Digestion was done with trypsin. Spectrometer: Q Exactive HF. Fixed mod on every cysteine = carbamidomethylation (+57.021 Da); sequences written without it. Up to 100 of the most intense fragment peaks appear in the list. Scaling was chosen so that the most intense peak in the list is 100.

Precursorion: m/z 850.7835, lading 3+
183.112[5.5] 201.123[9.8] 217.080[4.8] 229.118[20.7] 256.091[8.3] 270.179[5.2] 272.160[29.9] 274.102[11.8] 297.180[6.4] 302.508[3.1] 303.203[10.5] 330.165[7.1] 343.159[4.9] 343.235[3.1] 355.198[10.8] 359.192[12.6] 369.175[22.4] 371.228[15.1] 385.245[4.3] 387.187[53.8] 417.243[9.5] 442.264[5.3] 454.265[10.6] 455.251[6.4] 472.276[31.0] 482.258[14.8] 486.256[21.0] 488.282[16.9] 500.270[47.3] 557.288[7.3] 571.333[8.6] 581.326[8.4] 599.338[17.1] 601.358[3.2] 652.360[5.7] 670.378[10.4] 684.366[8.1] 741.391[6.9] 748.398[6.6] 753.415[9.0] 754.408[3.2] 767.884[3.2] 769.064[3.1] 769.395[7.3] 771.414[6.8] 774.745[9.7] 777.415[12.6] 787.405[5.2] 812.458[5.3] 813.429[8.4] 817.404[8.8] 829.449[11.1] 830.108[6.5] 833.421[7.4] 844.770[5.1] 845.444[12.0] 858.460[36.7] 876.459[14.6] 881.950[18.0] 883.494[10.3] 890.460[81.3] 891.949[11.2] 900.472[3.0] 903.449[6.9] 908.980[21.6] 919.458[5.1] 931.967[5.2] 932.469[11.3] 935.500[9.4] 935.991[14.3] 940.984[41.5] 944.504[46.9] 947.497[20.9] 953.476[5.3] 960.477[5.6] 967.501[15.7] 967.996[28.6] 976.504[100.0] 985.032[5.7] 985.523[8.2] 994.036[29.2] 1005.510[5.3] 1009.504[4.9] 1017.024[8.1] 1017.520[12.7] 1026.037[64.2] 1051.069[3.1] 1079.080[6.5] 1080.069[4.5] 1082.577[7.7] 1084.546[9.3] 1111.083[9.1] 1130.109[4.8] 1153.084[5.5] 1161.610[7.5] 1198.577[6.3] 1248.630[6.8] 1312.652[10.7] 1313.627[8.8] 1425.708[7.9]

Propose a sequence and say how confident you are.
LDTGLVATPEKLNNHAQM(ox)IANGVK [near certain, 99%]

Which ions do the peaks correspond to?
- a2, 201.123
- int. DT, 217.080
- b2, 229.118
- int. DTG-H2O, 256.091
- int. GLV, 270.179
- int. TGL, 272.160
- int. DTG, 274.102
- y3, 303.203
- b3, 330.165
- int. PEK, 355.198
- a4, 359.192
- b4-H2O, 369.175
- int. EKL, 371.228
- int. LVAT, 385.245
- b4, 387.187
- y4, 417.243
- a5, 472.276
- b5-H2O, 482.258
- y5, 488.282
- b5, 500.270
- b6-H2O, 581.326
- b6, 599.338
- y6, 601.358
- b7-H2O, 652.360
- b7, 670.378
- y7, 748.398
- b8-H2O, 753.415
- b8, 771.414
- y22³⁺, 774.745
- y14²⁺, 777.415
- y8-CH4SO, 812.458
- parent-CH4SO³⁺, 829.449
- y15-NH3²⁺, 833.421
- parent-H2O³⁺, 844.770
- y16-CH4SO²⁺, 858.460
- y8, 876.459
- y16-NH3²⁺, 881.950
- y9-CH4SO, 883.494
- y16²⁺, 890.460
- y17-CH4SO²⁺, 908.980
- y17-H2O²⁺, 931.967
- y17-NH3²⁺, 932.469
- y17²⁺, 940.984
- y18-CH4SO²⁺, 944.504
- y9, 947.497
- y18-H2O²⁺, 967.501
- y18-NH3²⁺, 967.996
- y18²⁺, 976.504
- y19-CH4SO²⁺, 994.036
- y19-H2O²⁺, 1017.024
- y19-NH3²⁺, 1017.520
- y19²⁺, 1026.037
- y20²⁺, 1082.577
- y10, 1084.546
- y21²⁺, 1111.083
- b22²⁺, 1153.084
- y22²⁺, 1161.610
- y12, 1312.652
- y13, 1425.708